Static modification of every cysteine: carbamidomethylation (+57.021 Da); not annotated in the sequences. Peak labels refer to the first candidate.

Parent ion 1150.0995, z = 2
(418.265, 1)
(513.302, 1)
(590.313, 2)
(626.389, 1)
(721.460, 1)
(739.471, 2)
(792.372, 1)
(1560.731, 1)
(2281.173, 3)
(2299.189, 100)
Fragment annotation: y4 418.265, y6 +GN[+0.9840] 590.313, y8 +SD 792.372, y15 1560.731, b6 513.302, b7 +L 626.389, b8 +L 739.471, b8-H2O 721.460, prec 2299.189
Peptide call: GTIVAALLGWTSHSISDGN[+0.9840]GLTK (85%); else something unlisted (15%)
Mods: deamidation on N19
Theoretical neutral mass: 2298.1856 Da
Precursor mass error: -0.5 ppm
Share of listed intensity explained: 97%
Backbone bonds with an ion: 6 of 22
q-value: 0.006
Source protein: Prostaglandin reductase 1 (Ptgr1, Q91YR9)
Location: 82-104
Stretches of unproven order: G1-A6, G9-I15, S16-D17, G18-N19, G20-K23

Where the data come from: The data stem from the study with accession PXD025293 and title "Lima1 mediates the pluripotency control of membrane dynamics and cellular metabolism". In terms of species, the sample is from Mus musculus. Sample conditions: treatment: proximity-dependent biotinylation of Lima1 interactors; extract: anti-biotin antibody enrichment of biotinylated peptides. Cleaved with trypsin. Run on timsTOF Pro. Peaks come from MaxQuant's processed lists, in which most multiply charged fragments are given as 1+.